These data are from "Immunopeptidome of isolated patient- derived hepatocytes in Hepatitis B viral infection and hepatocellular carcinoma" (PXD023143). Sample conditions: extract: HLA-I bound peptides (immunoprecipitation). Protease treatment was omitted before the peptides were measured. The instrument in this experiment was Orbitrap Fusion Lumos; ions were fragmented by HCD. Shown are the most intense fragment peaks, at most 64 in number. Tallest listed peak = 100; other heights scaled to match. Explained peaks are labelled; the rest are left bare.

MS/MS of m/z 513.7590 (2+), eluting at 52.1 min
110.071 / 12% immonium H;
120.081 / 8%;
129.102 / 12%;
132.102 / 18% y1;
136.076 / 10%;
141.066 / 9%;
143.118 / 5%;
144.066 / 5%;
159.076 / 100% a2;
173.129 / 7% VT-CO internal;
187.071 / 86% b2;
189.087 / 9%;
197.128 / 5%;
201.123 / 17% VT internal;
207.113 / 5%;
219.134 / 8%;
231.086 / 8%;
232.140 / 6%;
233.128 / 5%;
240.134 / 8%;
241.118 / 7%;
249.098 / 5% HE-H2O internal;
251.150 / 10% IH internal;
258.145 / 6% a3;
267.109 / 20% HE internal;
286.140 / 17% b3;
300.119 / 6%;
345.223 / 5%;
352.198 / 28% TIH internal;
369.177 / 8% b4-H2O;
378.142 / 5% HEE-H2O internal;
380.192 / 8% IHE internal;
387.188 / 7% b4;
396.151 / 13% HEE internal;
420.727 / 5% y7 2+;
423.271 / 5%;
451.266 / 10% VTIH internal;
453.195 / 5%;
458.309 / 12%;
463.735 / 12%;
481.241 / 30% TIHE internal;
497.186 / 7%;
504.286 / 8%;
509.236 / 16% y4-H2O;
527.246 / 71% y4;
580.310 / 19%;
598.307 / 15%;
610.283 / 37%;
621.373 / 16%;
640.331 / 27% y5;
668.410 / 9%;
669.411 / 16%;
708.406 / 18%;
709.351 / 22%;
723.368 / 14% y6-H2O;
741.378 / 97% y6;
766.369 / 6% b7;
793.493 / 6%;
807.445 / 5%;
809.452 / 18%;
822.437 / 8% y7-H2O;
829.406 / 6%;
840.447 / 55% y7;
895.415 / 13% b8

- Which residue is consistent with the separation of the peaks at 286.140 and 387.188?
  They sit 101.048 apart, and that matches threonine (T) (residue mass 101.048).

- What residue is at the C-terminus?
  Leucine or isoleucine [L/I].

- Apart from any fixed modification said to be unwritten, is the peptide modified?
  None.

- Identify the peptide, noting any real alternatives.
  - DAVTIHEEI (near certain, 99%)
Probable co-eluting peptide: DTTSYLIGR, 2+, precursor 513.27. Ions: y2 232.140, y3 345.223, y4 458.309, y5 621.373, y6 708.406, y7 809.452